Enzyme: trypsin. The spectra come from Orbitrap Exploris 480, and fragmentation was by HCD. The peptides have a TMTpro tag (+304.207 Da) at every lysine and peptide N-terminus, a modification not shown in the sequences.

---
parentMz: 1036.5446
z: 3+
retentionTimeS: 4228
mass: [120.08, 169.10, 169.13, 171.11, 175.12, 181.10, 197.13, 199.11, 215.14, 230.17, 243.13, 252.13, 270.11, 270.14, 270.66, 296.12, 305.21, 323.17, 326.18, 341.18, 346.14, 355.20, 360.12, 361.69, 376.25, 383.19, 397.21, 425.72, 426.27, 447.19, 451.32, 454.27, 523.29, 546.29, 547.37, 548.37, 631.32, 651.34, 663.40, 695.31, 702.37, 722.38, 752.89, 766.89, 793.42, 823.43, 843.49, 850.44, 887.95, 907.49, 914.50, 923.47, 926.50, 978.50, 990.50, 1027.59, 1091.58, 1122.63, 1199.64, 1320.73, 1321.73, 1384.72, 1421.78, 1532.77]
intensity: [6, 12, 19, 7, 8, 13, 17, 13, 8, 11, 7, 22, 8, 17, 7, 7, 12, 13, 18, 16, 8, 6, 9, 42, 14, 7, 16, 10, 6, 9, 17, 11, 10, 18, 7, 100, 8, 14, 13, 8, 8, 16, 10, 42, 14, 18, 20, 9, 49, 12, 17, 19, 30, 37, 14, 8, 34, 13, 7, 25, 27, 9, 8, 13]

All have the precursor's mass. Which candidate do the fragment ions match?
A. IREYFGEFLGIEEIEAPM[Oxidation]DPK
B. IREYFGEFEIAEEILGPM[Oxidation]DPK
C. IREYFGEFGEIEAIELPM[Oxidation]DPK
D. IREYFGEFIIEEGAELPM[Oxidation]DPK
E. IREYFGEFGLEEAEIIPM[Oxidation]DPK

IREYFGEFGEIEAIELPM[Oxidation]DPK, candidate C.

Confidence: 99%
Marked peaks: 120.08 (imm(F)), 305.21 (tag ion), 360.12 (int. PM[Oxidation]D), 451.32 (y(1)), 548.37 (y(2)), 663.40 (y(3)), 702.37 (b(9)^2), 766.89 (b(10)^2), 823.43 (b(11)^2), 843.49 (y(5)-CH4SO), 887.95 (b(12)^2), 907.49 (y(5)), 923.47 (b(13)^2), 1199.64 (b(7)), 1532.77 (b(10))